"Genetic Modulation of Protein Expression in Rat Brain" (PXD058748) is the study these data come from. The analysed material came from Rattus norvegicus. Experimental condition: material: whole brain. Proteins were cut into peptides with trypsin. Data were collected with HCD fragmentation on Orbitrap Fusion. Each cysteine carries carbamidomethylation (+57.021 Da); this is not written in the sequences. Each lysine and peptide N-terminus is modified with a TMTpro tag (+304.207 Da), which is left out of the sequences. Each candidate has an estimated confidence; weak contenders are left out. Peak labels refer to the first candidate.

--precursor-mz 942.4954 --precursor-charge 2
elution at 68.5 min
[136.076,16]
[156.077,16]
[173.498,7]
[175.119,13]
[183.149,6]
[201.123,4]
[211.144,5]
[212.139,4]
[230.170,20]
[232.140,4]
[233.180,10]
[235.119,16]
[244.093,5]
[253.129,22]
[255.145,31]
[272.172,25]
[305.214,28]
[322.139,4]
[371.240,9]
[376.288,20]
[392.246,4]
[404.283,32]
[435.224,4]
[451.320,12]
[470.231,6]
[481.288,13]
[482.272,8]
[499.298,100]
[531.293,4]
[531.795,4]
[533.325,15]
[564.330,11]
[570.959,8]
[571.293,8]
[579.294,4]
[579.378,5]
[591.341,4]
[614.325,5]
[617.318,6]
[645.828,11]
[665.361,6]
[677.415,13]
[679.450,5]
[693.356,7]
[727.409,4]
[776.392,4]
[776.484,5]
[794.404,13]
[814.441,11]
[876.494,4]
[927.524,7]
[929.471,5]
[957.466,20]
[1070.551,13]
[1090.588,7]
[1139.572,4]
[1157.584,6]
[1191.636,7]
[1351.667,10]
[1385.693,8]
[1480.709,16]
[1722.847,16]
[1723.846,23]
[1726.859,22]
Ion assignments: y1 175.12, y2 272.17, y3 371.24, y4 499.30, y5 614.33, y6 727.41, y7 814.44, y8 927.52, y9 1090.59, y10 1191.64, y11 1351.67, y12 1480.71, b1 404.28, b2 533.33, b3 693.36, b4 794.40, b5 957.47, b6 1070.55, b7 1157.58, b9 1385.69, y2-NH3 255.15, y4-H2O 481.29, y4-NH3 482.27, b4-H2O 776.39, b7-H2O 1139.57, a1 376.29, a3 665.36, a5 929.47, internal IS 201.12, internal DQ 244.09, imm. Y 136.08, tag ion 305.21
ID: VECTYISIDQVPR (confidence 0.99)
Modified residues: only the fixed ones
Matched intensity: 62%
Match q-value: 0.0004
From protein: Secernin-1 (Scrn1, Q6AY84)
Residues: 52-64
Protein's organism: Rattus norvegicus
Residues whose order the peaks leave open: none